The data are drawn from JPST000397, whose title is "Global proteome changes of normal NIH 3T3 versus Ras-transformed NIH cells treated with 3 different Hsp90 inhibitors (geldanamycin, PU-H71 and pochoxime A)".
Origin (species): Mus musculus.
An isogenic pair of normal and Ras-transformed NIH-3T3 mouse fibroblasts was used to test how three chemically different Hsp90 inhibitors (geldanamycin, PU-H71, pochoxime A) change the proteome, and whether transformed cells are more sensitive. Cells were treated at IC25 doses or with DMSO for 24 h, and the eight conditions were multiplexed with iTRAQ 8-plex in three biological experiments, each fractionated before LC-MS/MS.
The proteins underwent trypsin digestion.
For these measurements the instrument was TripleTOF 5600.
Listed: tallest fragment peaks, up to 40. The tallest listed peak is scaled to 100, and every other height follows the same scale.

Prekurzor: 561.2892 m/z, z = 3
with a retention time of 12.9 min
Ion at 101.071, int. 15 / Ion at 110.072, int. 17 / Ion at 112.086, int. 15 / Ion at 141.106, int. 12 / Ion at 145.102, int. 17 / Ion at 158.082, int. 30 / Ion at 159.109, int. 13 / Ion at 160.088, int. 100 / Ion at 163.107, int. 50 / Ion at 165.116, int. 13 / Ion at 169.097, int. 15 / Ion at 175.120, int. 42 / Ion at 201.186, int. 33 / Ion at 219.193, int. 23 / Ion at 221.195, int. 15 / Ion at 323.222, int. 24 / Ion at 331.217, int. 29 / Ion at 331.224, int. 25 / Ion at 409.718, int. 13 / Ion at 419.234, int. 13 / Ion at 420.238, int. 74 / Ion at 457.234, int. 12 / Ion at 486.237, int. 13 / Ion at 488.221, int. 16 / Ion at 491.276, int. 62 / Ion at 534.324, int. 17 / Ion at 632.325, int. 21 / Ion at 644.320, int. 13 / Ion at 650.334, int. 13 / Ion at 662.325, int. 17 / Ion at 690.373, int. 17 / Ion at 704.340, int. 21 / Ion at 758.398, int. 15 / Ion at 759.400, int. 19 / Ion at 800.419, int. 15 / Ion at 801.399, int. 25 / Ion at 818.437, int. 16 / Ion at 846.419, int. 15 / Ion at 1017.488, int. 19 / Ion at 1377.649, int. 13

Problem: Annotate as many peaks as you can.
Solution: 175.120 y1 | 331.217 y2 | 650.334 y5 | 818.437 y7 | 409.718 y7++ | 420.238 b1 | 491.276 b2 | 690.373 b4 | 486.237 y4-NH3 | 632.325 y5-H2O | 704.340 y6-NH3 | 800.419 y7-H2O | 801.399 y7-NH3 | 759.400 b5-H2O | 846.419 b6-H2O | 534.324 a3 | 169.097 internal PA | 644.320 internal PAFGDR | 101.071 imm. Q | 112.086 imm. R-NH3

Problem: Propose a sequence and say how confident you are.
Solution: [+304.2054]-DAAQSSPAFGDRR
How sure: confident, 99%
Other candidates: none

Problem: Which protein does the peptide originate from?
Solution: Delta-aminolevulinic acid dehydratase (Alad, P10518), residues 210 to 222.

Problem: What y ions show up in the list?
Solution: y1, y2, y5 and y7.